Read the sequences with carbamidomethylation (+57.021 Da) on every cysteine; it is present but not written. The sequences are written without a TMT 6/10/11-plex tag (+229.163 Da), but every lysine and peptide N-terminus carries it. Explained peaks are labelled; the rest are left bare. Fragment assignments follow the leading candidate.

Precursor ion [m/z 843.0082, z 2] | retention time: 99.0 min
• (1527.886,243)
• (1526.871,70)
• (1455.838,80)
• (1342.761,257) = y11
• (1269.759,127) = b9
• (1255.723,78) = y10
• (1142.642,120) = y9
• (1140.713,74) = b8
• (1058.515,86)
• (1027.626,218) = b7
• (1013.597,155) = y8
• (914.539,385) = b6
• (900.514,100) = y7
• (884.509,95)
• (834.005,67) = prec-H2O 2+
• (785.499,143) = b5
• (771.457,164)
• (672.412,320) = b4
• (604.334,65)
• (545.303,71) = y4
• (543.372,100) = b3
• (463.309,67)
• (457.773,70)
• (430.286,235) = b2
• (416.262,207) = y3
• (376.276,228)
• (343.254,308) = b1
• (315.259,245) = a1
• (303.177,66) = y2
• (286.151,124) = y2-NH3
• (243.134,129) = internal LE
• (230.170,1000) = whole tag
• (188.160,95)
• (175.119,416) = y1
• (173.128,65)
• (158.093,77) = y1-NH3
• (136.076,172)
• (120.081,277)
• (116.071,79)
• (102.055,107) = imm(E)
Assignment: LSLEIELLELQR
Confidence in the match: 99%
Modifications: only the fixed ones | Chemical formula: C73[13C]4H134N17[15N]O23 | Bonds covered: 11 of 11 | Source protein: Sushi domain-containing protein (A0ABI7W889) | Organism: Felis catus

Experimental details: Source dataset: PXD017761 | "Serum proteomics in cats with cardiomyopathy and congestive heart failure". The sample was prepared from Felis catus. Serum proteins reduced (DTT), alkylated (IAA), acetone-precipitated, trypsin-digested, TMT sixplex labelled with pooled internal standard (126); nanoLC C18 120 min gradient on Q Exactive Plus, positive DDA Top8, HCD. Sample conditions: material: serum. Protease used: trypsin.